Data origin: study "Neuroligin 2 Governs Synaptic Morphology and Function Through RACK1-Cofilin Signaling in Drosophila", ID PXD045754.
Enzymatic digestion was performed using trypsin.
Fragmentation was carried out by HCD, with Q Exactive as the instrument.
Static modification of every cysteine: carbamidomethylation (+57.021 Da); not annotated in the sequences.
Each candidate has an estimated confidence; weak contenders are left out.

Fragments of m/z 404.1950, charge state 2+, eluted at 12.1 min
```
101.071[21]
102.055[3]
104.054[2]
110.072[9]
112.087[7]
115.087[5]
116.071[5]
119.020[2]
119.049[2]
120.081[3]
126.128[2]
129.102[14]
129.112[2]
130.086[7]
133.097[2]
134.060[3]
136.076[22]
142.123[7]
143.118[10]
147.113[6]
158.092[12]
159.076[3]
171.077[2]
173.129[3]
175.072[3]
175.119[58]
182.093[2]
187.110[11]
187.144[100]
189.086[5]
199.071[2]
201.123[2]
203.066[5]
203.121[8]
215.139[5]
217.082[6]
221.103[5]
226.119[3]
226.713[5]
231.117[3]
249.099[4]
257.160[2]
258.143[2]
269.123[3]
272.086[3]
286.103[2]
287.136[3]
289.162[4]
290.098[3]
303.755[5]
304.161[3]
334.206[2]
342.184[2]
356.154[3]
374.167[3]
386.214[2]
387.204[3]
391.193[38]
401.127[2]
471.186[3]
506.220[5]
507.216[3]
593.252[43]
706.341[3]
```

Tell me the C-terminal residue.
R (arginine).

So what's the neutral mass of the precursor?
By the relation M = (m/z − 1.00728) × 2, M is 806.375 Da.

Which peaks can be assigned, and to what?
175.119 → y1+ +R
304.161 → y2+ +E
391.193 → y3+ +S
506.220 → y4+ +D
593.252 → y5+ +S
706.341 → y6+ +L
215.139 → b2+ +TL
158.092 → y1-NH3+
287.136 → y2-NH3+
374.167 → y3-NH3+
187.144 → a2+
173.129 → int(LS-CO)
175.072 → int(SD-CO)
189.086 → int(SE-CO)
199.071 → int(SE-H2O)
201.123 → int(LS)
203.066 → int(SD)
217.082 → int(SE)
272.086 → int(SDS-H2O)
290.098 → int(SDS)
102.055 → Imm-E
112.087 → Imm-R-NH3
129.112 → Imm-R

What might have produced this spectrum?
TLSDSER
Assignment confidence: 99%

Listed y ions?
y1, y2, y3, y4, y5 and y6.

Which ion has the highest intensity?
What appears at m/z 187.144 is a2+, namely the first 2 residues (TL), charge 1+, minus CO.

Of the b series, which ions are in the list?
b2.

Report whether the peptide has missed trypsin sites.
It has none.